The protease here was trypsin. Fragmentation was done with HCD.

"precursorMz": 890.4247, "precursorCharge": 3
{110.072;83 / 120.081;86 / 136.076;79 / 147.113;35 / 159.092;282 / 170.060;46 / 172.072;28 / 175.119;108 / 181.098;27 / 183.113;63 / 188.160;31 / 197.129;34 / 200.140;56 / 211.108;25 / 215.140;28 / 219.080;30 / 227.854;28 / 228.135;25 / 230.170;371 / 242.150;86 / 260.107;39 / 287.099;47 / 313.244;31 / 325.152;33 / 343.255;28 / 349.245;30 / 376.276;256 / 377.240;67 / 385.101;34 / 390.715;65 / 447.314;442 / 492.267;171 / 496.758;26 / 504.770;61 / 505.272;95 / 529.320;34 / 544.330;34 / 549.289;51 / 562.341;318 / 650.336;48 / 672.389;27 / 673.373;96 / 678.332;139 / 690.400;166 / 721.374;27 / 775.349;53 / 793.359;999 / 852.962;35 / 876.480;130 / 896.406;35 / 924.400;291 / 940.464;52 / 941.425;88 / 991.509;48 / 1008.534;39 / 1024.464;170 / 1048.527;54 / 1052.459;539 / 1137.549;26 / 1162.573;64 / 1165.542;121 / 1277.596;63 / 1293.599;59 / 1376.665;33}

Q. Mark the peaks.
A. 120.081 [imm F], 159.092 [imm W], 172.072 [int. NG], 200.140 [int. QV-CO], 228.135 [int. QV], 230.170 [tag ion], 242.150 [int. QI], 260.107 [int. MQ], 287.099 [int. DNG], 349.245 [a1], 376.276 [y1], 377.240 [b1], 447.314 [y2], 492.267 [b2], 544.330 [y3-H2O], 549.289 [b3], 562.341 [y3], 650.336 [a4], 672.389 [y4-H2O], 673.373 [y4-NH3], 678.332 [b4], 690.400 [y4], 775.349 [b5-H2O], 793.359 [b5], 876.480 [y5], 896.406 [a6], 924.400 [b6], 991.509 [y6], 1024.464 [a7], 1048.527 [y7], 1052.459 [b7], 1137.549 [a8], 1162.573 [y8], 1165.542 [b8], 1277.596 [y9], 1293.599 [b9], 1376.665 [y10]

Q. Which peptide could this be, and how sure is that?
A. [TMT6plex]-FDGEDMQIQVDNGDWQDAK[TMT6plex]
P(correct): 99%
Close rivals: none found

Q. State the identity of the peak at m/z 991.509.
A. Assignment for m/z 991.509: y6, i.e. the last 6 residues (DWQDAK), charge 1+.

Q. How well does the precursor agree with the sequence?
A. The expected m/z is 890.4233, making the error +1.6 ppm.

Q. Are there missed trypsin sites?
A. There are none.